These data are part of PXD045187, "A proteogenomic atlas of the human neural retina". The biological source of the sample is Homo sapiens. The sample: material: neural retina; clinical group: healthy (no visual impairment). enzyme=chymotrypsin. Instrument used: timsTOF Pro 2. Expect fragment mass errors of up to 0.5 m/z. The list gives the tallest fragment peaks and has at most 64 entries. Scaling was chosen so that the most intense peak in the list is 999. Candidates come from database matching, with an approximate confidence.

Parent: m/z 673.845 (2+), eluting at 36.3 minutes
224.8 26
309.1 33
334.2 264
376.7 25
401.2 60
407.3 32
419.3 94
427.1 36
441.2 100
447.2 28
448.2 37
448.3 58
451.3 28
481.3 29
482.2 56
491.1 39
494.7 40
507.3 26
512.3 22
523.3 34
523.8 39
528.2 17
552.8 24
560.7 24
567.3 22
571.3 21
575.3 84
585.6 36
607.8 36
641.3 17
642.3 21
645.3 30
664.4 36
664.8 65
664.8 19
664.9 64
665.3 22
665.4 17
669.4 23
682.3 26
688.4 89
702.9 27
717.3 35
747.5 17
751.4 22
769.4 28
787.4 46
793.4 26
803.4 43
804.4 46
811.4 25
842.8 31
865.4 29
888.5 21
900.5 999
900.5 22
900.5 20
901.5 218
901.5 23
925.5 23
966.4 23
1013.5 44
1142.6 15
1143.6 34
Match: GFEIPDIDAEKL, probability 99%
Molecular formula: C61H95N13O21
Share of listed intensity explained: 49%
Bonds covered: 6 of 11
Precursor neutral mass: 1345.675 Da
Stretches of unproven order: G1-F2, D8-L12
Assignments: 334.2 b3+, 419.3 a4+, 447.2 b4+, 507.3 y9++, 575.3 y5+, 641.3 b6-H2O+, 664.9 prec-H2O++, 688.4 y6+, 803.4 y7+, 900.5 y8+, 1013.5 y9+, 1142.6 y10+